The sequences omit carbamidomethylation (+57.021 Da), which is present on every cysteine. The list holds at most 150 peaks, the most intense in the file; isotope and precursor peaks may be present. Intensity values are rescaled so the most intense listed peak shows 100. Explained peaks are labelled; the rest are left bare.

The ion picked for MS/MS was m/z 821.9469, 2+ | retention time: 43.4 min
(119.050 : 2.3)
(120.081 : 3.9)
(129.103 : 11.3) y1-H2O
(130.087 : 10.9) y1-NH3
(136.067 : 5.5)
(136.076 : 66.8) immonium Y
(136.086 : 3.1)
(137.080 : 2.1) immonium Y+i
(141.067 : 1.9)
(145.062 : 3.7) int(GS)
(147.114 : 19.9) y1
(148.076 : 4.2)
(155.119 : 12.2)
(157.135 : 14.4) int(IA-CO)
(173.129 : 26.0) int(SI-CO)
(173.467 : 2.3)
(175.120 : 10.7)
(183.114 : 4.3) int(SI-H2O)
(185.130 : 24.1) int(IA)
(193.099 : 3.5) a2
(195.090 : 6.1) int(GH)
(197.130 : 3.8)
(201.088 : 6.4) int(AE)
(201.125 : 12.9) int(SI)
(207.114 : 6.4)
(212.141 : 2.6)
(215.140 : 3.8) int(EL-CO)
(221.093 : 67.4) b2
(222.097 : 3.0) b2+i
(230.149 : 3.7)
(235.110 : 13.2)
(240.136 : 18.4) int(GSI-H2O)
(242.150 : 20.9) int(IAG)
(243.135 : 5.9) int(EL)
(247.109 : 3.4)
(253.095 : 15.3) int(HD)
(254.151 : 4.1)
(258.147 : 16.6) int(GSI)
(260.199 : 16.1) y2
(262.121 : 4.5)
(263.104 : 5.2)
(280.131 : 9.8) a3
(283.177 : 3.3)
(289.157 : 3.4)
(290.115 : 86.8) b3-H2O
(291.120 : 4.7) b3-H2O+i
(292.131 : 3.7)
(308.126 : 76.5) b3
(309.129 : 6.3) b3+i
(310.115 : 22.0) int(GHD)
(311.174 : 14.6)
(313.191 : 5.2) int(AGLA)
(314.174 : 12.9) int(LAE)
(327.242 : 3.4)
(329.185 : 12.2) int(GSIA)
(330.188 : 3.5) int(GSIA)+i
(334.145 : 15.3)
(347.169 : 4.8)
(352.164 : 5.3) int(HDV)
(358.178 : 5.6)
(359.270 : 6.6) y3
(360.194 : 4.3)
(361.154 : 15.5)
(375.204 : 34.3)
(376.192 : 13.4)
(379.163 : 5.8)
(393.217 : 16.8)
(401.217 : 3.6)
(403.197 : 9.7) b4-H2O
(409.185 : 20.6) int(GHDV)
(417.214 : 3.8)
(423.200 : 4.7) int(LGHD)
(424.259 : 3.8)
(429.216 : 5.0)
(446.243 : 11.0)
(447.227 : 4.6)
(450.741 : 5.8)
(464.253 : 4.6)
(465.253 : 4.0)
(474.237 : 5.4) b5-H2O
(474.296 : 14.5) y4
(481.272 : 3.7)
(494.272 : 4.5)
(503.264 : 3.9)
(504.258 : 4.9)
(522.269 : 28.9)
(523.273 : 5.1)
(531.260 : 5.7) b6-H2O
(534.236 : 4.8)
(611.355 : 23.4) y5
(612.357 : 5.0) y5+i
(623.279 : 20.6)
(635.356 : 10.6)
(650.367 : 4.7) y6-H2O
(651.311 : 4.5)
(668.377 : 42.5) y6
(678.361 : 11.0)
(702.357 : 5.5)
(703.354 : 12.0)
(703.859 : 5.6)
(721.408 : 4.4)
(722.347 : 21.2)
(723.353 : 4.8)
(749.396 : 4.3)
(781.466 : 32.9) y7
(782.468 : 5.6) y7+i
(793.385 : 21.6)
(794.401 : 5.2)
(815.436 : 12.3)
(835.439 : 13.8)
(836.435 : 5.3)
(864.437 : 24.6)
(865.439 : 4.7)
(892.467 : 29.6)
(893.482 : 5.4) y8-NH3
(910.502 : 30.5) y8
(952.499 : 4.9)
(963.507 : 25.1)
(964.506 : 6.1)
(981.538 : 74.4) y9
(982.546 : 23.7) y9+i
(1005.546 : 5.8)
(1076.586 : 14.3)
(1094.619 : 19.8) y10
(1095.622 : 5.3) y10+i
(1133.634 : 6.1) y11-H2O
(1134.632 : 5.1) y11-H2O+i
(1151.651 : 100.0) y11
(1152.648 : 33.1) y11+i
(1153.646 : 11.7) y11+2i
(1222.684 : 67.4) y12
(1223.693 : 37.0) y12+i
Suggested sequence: YGSIAGLAELGHDVIK [0.99]
Mods: none
Mass error: +4.0 ppm
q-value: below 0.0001
Protein's organism: Homo sapiens

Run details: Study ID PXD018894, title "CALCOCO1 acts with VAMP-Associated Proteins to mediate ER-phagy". Taxon: Homo sapiens. GFP immunoprecipitation (µMACS), SDS-PAGE, in-gel reduction, alkylation and trypsin digestion, C18 tip cleanup; EASY-nLC1000 with 50 cm C18 EASY-Spray column, 50 min gradient; Q Exactive, data-dependent Top10. Recorded for this sample: strain: Flp-In T-REx HEK293; material: cell lysate; genotype: stable expression of EGFP-CALCOCO1; treatment: bait: EGFP-CALCOCO1; extract: GFP immunoprecipitate. The proteins underwent trypsin digestion. Spectra were recorded on Q Exactive using HCD fragmentation.